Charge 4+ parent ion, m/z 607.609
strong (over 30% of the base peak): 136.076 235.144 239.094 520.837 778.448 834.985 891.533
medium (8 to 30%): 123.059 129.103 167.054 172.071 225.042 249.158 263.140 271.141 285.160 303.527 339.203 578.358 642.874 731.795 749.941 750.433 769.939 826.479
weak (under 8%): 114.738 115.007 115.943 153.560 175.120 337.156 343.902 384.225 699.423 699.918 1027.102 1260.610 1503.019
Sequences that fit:
1. VYLNGVLIGTIEDGKALVQRIR (90%)
Modifications: none
Molecular formula: C109H187N31O31
Explained intensity: 70%
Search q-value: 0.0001
Protein: DNA-directed RNA polymerase subunit beta (PF1564, Q8U0M3)
Position in protein: 519-540
Matched peaks: 175.120: y1; 520.837: y9++; 578.358: y10++; 642.874: y11++; 699.423: y12++; 749.941: y13++; 778.448: y14++; 834.985: y15++; 891.533: y16++; 263.140: b2; 769.939: y14-NH3++; 826.479: y15-NH3++; 235.144: a2; 172.071: internal-NG; 271.141: internal-NGV; 384.225: internal-LNGV; 136.076: imm(Y); 699.918: y12++ iso1

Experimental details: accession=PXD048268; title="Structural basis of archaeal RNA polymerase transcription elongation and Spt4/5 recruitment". Species sampled: Pyrococcus furiosus. His-tag pulldown on MagneHis beads from lysed cells, acetone precipitation, SDS-PAGE with 23 gel slices, in-gel trypsin digestion, C18 nanoLC, Q Exactive HF DDA Top30; Mascot-merged results per lane. Recorded for this sample: material: His-tag affinity eluate from cell lysate; genotype: His-tagged rpoD (RNA polymerase subunit D); treatment: pulldown bait: His-tagged RNA polymerase; time: 12 hours growth; medium: half-strength SME with yeast extract, peptone, pyruvate; setting: 95 °C, anaerobic. The proteins were cleaved with trypsin. Run on Q Exactive HF.